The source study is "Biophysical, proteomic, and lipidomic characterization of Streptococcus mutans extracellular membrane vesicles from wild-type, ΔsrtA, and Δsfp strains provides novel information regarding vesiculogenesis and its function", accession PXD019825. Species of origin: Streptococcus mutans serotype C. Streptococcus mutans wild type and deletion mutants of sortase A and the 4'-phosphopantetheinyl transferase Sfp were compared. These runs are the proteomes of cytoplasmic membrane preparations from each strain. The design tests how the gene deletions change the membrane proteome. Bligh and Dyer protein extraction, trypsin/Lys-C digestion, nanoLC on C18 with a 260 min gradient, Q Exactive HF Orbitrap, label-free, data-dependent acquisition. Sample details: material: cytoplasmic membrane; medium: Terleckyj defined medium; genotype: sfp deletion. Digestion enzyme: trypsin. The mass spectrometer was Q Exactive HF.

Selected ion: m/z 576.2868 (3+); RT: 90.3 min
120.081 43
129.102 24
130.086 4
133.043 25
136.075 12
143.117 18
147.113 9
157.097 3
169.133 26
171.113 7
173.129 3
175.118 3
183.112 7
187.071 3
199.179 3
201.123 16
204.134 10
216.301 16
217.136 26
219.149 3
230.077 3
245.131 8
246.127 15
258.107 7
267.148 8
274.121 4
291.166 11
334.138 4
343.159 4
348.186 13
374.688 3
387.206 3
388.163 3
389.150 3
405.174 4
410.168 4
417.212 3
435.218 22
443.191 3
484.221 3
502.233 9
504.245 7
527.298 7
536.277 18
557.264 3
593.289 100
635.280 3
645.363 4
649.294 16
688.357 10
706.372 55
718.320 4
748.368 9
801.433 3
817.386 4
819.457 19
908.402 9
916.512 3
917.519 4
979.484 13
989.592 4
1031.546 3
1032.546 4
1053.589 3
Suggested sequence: IMAGEFVC[Carbamidomethyl]LIGTSGSGK (confident)
Formula: C74H123N19O24S2 | Precursor mass error: -2.5 ppm | Explained intensity: 73% | From protein: Quaternary amine transport ATP-binding protein (IGS65_007385, A0AAX1K1G4) | Location: 29-45 | Measured neutral mass: 1725.839 Da
Fragment matches:
120.081 43 Imm-F
129.102 24 y1-H2O
130.086 4 y1-NH3
133.043 25 Imm-C(cam)
136.075 12 ?
143.117 18 int(IG-CO)
147.113 9 y1
157.097 3 ?
169.133 26 ?
171.113 7 int(IG)
173.129 3 ?
175.118 3 ?
183.112 7 ?
187.071 3 int(GE)
199.179 3 ?
201.123 16 ?
204.134 10 y2
216.301 16 ?
217.136 26 a2
219.149 3 ?
230.077 3 ?
245.131 8 b2
246.127 15 int(C[Carbamidomethyl]L-CO)
258.107 7 int(AGE)
267.148 8 ?
274.121 4 int(C[Carbamidomethyl]L)
291.166 11 y3
334.138 4 int(GEF)
343.159 4 ?
348.186 13 y4
374.688 3 ?
387.206 3 int(C[Carbamidomethyl]LI)
388.163 3 ?
389.150 3 int(MAGE)
405.174 4 int(AGEF)
410.168 4 ?
417.212 3 y5-H2O
435.218 22 y5
443.191 3 ?
484.221 3 b5-H2O
502.233 9 b5
504.245 7 ?
527.298 7 ?
536.277 18 ?
557.264 3 ?
593.289 100 y7
635.280 3 ?
645.363 4 ?
649.294 16 b6
688.357 10 y8-H2O
706.372 55 y8
718.320 4 ?
748.368 9 b7
801.433 3 ?
817.386 4 ?
819.457 19 y9
908.402 9 b8
916.512 3 ?
917.519 4 ?
979.484 13 y10
989.592 4 ?
1031.546 3 ?
1032.546 4 ?
1053.589 3 ?